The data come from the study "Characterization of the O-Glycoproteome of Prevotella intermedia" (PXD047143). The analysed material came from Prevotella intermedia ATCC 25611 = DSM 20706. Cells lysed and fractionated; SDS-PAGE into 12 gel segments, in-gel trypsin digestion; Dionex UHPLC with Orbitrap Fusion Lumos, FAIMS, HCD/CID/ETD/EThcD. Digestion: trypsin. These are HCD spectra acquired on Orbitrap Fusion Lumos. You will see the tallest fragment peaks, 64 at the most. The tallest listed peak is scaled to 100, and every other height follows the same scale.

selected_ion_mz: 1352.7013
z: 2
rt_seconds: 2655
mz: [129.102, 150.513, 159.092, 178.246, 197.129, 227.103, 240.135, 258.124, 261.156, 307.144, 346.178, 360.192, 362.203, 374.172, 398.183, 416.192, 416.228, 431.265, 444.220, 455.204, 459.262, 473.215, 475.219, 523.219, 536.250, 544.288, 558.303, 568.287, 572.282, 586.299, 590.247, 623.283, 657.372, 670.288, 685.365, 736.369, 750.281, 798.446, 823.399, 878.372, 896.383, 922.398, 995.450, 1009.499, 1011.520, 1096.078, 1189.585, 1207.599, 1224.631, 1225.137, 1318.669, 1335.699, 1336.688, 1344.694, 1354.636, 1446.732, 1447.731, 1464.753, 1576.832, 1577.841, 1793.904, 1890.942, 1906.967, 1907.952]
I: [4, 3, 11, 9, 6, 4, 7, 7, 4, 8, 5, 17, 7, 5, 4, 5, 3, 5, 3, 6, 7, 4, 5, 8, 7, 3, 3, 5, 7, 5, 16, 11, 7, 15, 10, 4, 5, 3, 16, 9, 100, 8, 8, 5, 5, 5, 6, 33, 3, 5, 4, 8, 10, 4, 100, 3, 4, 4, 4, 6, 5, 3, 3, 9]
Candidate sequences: no reliable match
Measured neutral mass: 2703.388 Da